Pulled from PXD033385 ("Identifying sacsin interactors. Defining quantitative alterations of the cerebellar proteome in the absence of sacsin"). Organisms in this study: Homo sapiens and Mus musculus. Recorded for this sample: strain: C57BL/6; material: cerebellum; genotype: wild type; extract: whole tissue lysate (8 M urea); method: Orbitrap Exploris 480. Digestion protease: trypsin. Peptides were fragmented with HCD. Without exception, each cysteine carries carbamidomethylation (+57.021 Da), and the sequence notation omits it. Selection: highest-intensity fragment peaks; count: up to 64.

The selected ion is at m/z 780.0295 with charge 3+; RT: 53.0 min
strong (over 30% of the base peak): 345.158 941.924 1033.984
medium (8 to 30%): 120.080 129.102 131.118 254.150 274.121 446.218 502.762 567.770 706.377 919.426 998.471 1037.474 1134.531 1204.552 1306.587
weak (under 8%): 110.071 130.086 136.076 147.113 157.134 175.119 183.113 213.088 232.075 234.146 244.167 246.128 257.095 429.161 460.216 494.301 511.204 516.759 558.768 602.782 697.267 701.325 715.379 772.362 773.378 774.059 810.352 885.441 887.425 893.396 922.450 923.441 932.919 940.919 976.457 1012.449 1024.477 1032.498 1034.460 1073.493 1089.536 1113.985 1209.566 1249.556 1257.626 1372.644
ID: GRKDEDAFLGDPDTDPDSFLK
Match confidence: 0.99
Modifications: none
Molecular formula: C101H152N26O38
Precursor error: -4.0 ppm
Bond coverage: 11 of 20
Order not shown by the fragments: G1-D6, T14-D15, P16-D17, S18-L20
Fragment annotation:
| m/z | ion |
|---|---|
| 1134.531 | y_10 |
| 706.377 | y_6 |
| 1204.552 | b_11 |
| 567.770 | y_10(2+) |
| 120.080 | imm(F) |
| 919.426 | b_8 |
| 1306.587 | y_12 |
| 129.102 | y_1-18 |
| 1037.474 | y_9 |
| 602.782 | b_11(2+) |
| 516.759 | b_9(2+) |
| 460.216 | b_8(2+) |
| 147.113 | y_1 |
| 922.450 | y_8 |
| 701.325 | b_6 |
| 130.086 | y_1-17 |
| 429.161 | internal DPDT |
| 772.362 | b_7 |
| 558.768 | y_10-18(2+) |
| 494.301 | y_4 |
| 1089.536 | b_10 |
| 1249.556 | y_11 |